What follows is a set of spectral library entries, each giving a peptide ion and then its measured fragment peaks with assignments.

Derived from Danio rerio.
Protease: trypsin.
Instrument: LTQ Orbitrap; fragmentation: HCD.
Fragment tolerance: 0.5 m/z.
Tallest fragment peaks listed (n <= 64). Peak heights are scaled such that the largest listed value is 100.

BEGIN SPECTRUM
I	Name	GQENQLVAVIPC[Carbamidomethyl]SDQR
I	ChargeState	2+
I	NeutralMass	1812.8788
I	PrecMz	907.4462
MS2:
159.14; 4
175.08; 6 [y1]
193.20; 5
203.24; 5
243.06; 5
244.21; 5
257.23; 6
303.13; 16 [y2]
330.12; 8
340.07; 6
355.64; 5
372.07; 6
373.39; 4
412.38; 7
416.26; 10
428.83; 14
438.58; 6
440.14; 7
485.31; 8
509.32; 10
526.51; 11
531.47; 10
551.44; 12
557.25; 14 [b5]
598.01; 9
612.68; 14
625.27; 11
636.23; 12
653.17; 15 [b6-NH3]
663.91; 12
670.26; 13 [b6]
724.89; 12
727.80; 11
752.39; 15 [b7-NH3]
762.24; 100 [y6]
763.21; 17 [y6 13C]
774.58; 11
846.28; 9
861.45; 11
869.19; 10
875.43; 57 [y7]
876.40; 23 [y7 13C]
898.71; 12 [prec-H2O^2]
927.07; 10
974.49; 21 [y8]
975.37; 10 [y8 13C]
1005.39; 6
1036.36; 8
1043.59; 6
1045.51; 76 [y9]
1046.51; 27 [y9 13C]
1096.18; 6
1120.44; 5
1137.43; 6
1144.46; 53 [y10]
1145.53; 18 [y10 13C]
1169.51; 5
1171.03; 4
1228.69; 5
1257.56; 19 [y11]
1258.72; 5 [y11 13C]
1387.68; 5
1397.12; 6
1414.02; 6
END SPECTRUM
Conf.: 99%